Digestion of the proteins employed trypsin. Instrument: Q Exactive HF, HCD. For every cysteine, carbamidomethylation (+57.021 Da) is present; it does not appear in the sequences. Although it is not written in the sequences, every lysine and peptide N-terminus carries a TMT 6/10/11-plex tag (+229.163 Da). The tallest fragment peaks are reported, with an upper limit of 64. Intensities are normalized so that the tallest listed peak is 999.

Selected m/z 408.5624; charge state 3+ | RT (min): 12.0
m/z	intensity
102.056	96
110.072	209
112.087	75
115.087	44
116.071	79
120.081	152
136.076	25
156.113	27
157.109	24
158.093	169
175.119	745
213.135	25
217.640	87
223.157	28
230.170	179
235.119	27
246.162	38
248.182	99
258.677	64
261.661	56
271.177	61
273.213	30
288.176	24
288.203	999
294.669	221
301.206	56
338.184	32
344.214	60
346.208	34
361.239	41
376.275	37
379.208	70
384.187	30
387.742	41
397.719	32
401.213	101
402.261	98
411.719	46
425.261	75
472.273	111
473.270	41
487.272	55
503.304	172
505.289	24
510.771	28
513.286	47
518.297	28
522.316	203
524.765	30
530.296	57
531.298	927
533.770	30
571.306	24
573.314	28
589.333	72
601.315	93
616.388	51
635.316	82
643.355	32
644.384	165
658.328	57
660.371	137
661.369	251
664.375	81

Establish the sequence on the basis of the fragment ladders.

For the precursor at m/z 408.5624 in charge state 3+, the neutral mass is 1222.665 Da.

The y ions, taken from the C-terminus, build up from water plus a proton (19.018):
y1 175.119: +156.101 = R
y2 288.203: +113.084 = L/I
y3 425.261: +137.058 = H
y4 522.316: +97.055 = P
Subtracting the last y ion from MH+: 701.36 = a stretch that the mass alone does not identify

b ions in order from the N-terminus, measured from a proton (1.007):
b1 344.214: +343.207 = N with the terminal +229.16
b2 472.273: +128.059 = Q
b3 601.315: +129.042 = E

Across the two ladders, b 601.315 to the complement of y 522.316: 101.05 = T

matched_peptide = NQETPHLR; calculated_mass = 1222.662 Da. The masses do not tell L from I, so that choice is not read from the ladders.

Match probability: 99%
Labelled peaks: y1+ (175.119) | y2+ (288.203) | y3+ (425.261) | y3++ (213.135) | y4+ (522.316) | y4++ (261.661) | b1+ (344.214) | b2+ (472.273) | b3+ (601.315) | y1-H2O+ (157.109) | y1-NH3+ (158.093) | y2-NH3+ (271.177) | y4-NH3+ (505.289) | a3+ (573.314) | imm(E) (102.056) | imm(H) (110.072) | imm(R-NH3) (112.087) | whole tag (230.170)